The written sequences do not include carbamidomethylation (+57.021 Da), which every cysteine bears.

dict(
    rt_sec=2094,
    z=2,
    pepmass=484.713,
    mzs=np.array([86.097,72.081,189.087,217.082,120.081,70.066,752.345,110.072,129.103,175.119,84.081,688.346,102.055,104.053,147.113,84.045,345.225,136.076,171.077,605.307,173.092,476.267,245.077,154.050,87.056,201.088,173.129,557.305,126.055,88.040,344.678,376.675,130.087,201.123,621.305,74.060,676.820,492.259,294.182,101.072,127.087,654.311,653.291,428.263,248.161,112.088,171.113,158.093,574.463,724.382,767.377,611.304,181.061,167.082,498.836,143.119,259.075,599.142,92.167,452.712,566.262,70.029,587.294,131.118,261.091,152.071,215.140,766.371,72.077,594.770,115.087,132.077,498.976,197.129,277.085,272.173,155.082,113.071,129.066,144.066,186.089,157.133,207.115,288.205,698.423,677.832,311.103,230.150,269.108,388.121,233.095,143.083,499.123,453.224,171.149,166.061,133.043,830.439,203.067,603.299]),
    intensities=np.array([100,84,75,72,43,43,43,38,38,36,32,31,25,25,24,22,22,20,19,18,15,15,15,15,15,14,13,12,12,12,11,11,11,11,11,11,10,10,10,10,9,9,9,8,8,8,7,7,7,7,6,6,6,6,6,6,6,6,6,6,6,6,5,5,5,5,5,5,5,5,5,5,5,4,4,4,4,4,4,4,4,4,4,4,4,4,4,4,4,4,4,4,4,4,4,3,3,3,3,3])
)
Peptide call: SEM[Oxidation]EMGLR, 0.95
PTMs: oxidation on M3; Calculated monoisotopic mass: 967.4103 Da; Matched intensity: 39%; Bond coverage: 6 of 7; Protein: Hexokinase-1 (Hk1, P17710); Location: 549-556; Precursor neutral mass: 967.411 Da; Order not shown by the fragments: S1-E2
Identified fragments: 175.119: y1, 288.205: y2, 345.225: y3, 476.267: y4, 605.307: y5, 752.345: y6, 376.675: y6²⁺, 217.082: b2, 158.093: y1-NH3, 587.294: y5-H2O, 688.346: y6-CH4SO, 344.678: y6-CH4SO²⁺, 189.087: a2, 452.712: precursor-CH4SO²⁺, 84.045: imm E-H2O, 86.097: imm L/I, 102.055: imm E, 104.053: imm M, 112.088: imm R-NH3

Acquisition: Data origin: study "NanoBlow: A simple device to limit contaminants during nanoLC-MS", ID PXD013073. Material from Mus musculus was analysed. Sample conditions: material: brain tryptic digest; dose: 100 ng peptide injected. Digestion of the proteins employed trypsin. Data were collected with HCD fragmentation on Q Exactive.